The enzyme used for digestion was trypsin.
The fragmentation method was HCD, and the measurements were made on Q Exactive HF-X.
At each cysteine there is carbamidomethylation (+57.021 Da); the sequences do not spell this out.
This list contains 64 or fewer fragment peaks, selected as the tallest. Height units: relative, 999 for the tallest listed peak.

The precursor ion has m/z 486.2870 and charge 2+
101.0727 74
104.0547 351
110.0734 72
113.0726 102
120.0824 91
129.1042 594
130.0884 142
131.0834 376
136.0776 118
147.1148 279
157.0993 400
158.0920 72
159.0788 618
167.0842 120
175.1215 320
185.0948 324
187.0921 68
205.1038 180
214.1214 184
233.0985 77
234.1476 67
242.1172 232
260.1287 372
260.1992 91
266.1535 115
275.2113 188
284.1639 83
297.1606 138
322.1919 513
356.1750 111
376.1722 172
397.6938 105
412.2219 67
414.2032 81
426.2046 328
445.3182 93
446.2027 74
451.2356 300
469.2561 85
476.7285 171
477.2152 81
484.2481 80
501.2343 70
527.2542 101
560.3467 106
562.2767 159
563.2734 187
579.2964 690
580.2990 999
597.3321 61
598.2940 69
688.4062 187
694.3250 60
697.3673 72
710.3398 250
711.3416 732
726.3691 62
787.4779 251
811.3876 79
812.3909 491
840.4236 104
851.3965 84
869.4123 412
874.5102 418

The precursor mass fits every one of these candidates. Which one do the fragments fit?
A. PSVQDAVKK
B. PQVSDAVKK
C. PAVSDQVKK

PSVQDAVKK, listed as A. Matches (b and y ions) = 12 for A, 8 for B and 4 for C.

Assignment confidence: 0.99
Interpreted peaks: 147.11 -> y1, 275.21 -> y2, 445.32 -> y4, 560.35 -> y5, 688.41 -> y6, 787.48 -> y7, 874.51 -> y8, 185.09 -> b2, 284.16 -> b3, 412.22 -> b4, 527.25 -> b5, 598.29 -> b6, 697.37 -> b7, 129.10 -> y1-H2O, 130.09 -> y1-NH3, 167.08 -> b2-H2O, 266.15 -> b3-H2O, 157.10 -> a2, 414.20 -> internal VQDA, 101.07 -> immonium Q